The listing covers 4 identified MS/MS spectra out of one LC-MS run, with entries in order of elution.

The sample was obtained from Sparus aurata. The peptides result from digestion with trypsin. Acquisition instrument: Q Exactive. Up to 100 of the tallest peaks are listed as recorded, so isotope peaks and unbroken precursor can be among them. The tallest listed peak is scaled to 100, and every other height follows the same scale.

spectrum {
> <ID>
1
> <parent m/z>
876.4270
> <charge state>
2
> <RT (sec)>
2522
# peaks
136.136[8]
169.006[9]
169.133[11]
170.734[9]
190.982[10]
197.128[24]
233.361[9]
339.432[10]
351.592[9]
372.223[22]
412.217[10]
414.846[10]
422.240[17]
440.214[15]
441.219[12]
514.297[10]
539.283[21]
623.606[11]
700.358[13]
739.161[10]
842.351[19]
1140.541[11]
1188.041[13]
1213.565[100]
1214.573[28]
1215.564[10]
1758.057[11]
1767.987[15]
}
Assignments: {"169.133": "int PV-CO", "197.128": "int PV", "372.223": "y4", "412.217": "a5", "440.214": "b5", "514.297": "y6", "539.283": "b6", "700.358": "y8", "1213.565": "y13", "1214.573": "y13 isotope"}
Call: GDAPVVPGETEGEAAPAGK, probability 90%
Modified residues: none | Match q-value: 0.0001 | From protein: WD repeat-containing protein 3 (WDR3, A0A671UHH1) | Measured neutral mass: 1750.839 Da

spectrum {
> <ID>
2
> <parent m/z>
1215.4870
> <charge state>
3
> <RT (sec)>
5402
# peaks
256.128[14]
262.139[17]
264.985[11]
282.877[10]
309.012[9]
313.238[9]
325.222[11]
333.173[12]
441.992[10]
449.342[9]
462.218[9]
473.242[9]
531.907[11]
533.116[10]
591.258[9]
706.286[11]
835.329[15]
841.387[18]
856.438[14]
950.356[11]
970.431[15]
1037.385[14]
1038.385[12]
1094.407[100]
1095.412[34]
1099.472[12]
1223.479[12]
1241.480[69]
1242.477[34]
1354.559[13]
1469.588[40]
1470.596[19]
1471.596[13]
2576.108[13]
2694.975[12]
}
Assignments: {"256.128": "b3-H2O", "262.139": "y2", "325.222": "int PVK", "333.173": "y3", "462.218": "y4", "591.258": "y5", "706.286": "y6", "835.329": "y7", "856.438": "b8", "950.356": "y8", "1037.385": "y9", "1038.385": "y9 isotope", "1094.407": "y10", "1095.412": "y10 isotope", "1241.480": "y11", "1242.477": "y11 isotope", "1354.559": "y12", "1469.588": "y13", "1470.596": "y13 isotope", "1471.596": "y13 2nd isotope"}
Call: SSVPVKEEEEEEDDDDDDIDLFGSDEDEEADK, probability 90%
Modified residues: none | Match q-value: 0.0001 | From protein: Eukaryotic translation elongation factor 1 delta b (guanine nucleotide exchange protein) (EEF1D, A0A671VS41) | Measured neutral mass: 3643.439 Da

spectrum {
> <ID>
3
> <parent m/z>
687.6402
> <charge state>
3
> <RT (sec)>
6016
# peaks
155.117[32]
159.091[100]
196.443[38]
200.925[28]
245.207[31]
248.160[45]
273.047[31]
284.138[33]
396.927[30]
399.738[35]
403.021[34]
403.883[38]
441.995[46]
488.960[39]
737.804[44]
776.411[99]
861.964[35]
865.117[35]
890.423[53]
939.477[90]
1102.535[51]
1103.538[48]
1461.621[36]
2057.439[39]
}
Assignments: {"159.091": "imm. W", "248.160": "y2", "776.411": "y7", "939.477": "y8", "1102.535": "y9", "1103.538": "y9 isotope"}
Call: ESTNEDPWYYSNDVLTK, probability 90%
Modified residues: none | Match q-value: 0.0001 | From protein: Neoverrucotoxin subunit beta-like (LOC115571480, A0A671Y352) | Measured neutral mass: 2059.899 Da

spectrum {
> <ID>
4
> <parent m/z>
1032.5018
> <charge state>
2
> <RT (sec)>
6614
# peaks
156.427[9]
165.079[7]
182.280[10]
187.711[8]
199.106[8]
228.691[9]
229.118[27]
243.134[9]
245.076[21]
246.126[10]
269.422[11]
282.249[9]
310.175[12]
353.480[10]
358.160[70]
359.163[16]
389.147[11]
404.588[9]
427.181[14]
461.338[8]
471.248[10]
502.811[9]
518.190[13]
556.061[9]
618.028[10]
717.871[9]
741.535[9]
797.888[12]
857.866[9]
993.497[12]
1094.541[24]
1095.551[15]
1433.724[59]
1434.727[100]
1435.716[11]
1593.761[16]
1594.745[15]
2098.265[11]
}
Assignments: {"229.118": "b2", "310.175": "y2", "358.160": "b3", "359.163": "b3 isotope", "471.248": "b4", "518.190": "int DEIC[Carbamidomethyl]", "993.497": "y8", "1094.541": "y9", "1095.551": "y9 isotope", "1433.724": "y12", "1434.727": "y12 isotope", "1593.761": "y13"}
Call: IDEIC[Carbamidomethyl]PEITDNLQNVYK, probability 90%
Modified residues: carbamidomethylation on C5 | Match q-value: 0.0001 | Measured neutral mass: 2062.989 Da